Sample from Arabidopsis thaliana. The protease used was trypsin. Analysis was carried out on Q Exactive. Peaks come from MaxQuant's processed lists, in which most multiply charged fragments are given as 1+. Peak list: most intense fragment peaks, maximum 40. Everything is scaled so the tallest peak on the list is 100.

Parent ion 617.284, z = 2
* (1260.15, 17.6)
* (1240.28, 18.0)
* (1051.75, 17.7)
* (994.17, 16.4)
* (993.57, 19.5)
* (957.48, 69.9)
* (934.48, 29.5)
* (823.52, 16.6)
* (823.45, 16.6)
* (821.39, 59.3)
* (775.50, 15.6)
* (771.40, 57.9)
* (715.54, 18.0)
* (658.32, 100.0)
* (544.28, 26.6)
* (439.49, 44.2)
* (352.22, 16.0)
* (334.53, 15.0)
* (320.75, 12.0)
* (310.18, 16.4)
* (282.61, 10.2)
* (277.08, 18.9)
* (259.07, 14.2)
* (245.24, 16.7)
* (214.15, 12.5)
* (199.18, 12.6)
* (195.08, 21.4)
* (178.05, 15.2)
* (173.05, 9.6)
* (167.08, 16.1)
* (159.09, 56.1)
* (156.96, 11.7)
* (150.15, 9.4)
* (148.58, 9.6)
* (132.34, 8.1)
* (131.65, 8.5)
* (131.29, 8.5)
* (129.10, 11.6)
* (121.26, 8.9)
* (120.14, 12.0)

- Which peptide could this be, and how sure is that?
  EM[Oxidation]WLNSFYK
Confidence in the match: confident

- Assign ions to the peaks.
  658.32,y5
957.48,y7
771.40,y6
159.09,imm. W
544.28,y4
277.08,b2
310.18,y2
259.07,b2-H2O
129.10,y1-H2O

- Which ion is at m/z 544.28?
  Ion y4 is the peak at m/z 544.28: the last 4 residues (SFYK), charge 1+.

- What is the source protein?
  Protein TIC 100 (TIC100, Q8LPR8), residues 455 to 463 (not unique: other genes encoding it, 4).

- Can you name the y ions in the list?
  y2, y4, y5, y6 and y7.